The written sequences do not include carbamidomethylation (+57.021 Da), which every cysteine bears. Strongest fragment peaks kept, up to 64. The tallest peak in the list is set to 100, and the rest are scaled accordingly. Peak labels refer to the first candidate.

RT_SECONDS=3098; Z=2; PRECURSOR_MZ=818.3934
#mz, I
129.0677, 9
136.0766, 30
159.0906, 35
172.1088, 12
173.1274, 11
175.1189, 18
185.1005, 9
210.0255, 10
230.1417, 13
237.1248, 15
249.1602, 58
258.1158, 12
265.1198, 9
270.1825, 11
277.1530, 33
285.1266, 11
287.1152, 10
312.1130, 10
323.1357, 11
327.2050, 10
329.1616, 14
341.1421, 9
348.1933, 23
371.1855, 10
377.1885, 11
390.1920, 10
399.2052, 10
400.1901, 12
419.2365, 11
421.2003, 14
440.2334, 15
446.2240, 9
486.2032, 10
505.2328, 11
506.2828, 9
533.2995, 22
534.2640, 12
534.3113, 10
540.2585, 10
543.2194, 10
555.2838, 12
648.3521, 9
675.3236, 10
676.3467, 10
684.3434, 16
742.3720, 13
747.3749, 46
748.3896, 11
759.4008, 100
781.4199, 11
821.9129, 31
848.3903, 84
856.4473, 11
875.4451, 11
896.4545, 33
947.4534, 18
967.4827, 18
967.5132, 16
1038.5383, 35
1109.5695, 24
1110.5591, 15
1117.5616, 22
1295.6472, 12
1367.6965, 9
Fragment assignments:
- 747.3749: y7
- 159.0906: immonium W
- 136.0766: immonium Y
- 175.1189: y1
- 440.2334: b4-H2O
- 173.1274: a2
- 505.2328: y4-NH3
- 875.4451: y9
Likeliest peptide: SIWADTSGAPGAPSYR
Confidence: 60%
Measured neutral mass: 1634.772 Da

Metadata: The sample derives from Chlamydomonas reinhardtii. The study examines how the green alga Chlamydomonas reinhardtii adapts to moderate salt stress, which raises neutral lipid content without slowing growth. Exponential-phase cultures were given 0.1 M NaCl or plain TAP medium for 24 hours, and the nuclear proteome was compared in three biological replicates per condition. Sample details: strain: CC-503 cw92 mt+; material: cells; extract: nuclear proteins; medium: TAP medium; time: 24 h. Digested with trypsin. The data come from maXis.